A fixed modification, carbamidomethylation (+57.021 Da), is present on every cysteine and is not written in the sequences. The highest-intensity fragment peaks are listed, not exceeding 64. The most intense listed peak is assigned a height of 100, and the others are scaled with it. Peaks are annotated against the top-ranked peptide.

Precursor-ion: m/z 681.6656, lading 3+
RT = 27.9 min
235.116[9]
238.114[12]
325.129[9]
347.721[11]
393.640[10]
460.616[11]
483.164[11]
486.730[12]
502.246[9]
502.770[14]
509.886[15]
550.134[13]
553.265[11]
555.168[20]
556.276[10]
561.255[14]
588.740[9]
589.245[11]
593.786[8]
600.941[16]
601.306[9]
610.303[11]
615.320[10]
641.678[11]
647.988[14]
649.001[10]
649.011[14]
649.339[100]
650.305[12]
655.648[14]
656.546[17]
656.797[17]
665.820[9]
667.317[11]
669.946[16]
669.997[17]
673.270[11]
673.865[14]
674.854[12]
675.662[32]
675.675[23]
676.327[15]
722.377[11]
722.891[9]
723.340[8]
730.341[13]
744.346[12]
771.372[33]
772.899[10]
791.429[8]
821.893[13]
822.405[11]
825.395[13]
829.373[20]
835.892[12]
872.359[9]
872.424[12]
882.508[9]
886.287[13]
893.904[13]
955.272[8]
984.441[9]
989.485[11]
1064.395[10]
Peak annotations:
771.372: y13 2+
675.662: parent-H2O 3+
673.865: y12-H3PO4 2+
821.893: y14 2+
825.395: b8
486.730: y8-NH3 2+
872.424: y15 2+
553.265: internal PPETQ
989.485: y8
347.721: y6 2+
722.377: y13-H3PO4 2+
772.899: y14-H3PO4 2+
649.001: parent-H3PO4 3+
502.246: b5
Possible peptides:
1. TPTTTPPETQQS(ph)PHLSLK	0.80
2. TPTTTPPETQQSPHLS(ph)LK	0.05
These differ only in where the modification sits.
Protein: Shugoshin 1 (SGO1, Q5FBB7)
Protein's organism: Homo sapiens
Observed mass: 2041.975 Da

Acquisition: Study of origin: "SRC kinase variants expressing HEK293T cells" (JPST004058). Source species: Homo sapiens. Conditions of this sample: strain: HEK293T; material: cell lysate; extract: TiO2 phosphopeptide enrichment; genotype: GFP only (control). Digest: trypsin.